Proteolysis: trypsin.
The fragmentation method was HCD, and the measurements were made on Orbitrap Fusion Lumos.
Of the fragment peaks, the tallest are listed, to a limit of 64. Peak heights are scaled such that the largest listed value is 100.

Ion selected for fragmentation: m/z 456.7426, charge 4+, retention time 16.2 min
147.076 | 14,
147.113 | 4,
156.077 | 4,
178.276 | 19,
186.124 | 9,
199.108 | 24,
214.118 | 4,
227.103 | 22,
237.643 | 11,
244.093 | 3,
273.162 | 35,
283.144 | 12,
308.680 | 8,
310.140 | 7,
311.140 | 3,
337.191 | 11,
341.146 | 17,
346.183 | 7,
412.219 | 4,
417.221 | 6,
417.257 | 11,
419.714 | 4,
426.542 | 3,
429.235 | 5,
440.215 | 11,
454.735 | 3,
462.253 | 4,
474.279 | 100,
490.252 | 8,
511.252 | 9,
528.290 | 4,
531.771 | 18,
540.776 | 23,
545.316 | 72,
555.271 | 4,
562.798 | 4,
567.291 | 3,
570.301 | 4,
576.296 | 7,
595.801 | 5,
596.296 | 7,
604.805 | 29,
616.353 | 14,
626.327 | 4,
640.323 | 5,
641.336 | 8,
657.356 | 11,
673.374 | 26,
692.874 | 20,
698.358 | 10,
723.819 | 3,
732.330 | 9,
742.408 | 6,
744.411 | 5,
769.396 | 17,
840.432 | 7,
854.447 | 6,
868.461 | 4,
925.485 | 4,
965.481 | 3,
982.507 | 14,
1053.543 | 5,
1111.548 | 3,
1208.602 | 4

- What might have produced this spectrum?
  PENVAPRSGATAGAAGGRGK (0.99)

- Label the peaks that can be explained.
  147.113 y(1); 186.124 y(2)-H2O; 199.108 a(2); 214.118 int. NV; 227.103 b(2); 237.643 y(5)++; 244.093 int. EN; 273.162 y(6)++; 308.680 y(7)++; 337.191 y(8)++; 341.146 b(3); 412.219 a(4); 417.221 b(8)-H2O++; 417.257 y(4); 440.215 b(4); 454.735 b(9)++; 462.253 y(16)+++; 474.279 y(5); 490.252 b(10)++; 511.252 b(5); 528.290 y(6)-NH3; 531.771 b(11)-H2O++; 540.776 b(11)++; 545.316 y(6); 567.291 b(12)-H2O++; 570.301 int. PRSGAT; 576.296 b(12)++; 595.801 b(13)-H2O++; 596.296 b(13)-NH3++; 604.805 b(13)++; 616.353 y(7); 640.323 b(14)++; 657.356 y(15)++; 673.374 y(8); 692.874 y(16)++; 742.408 y(17)++; 744.411 y(9); 1208.602 b(13)

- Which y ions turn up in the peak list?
  y1, y4, y5, y6, y7, y8, y9, y15, y16 and y17.

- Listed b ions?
  b2, b3, b4, b5, b9, b10, b11, b12, b13 and b14.

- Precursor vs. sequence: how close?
  Referenced to the computed m/z of 456.7422, the error is +0.8 ppm.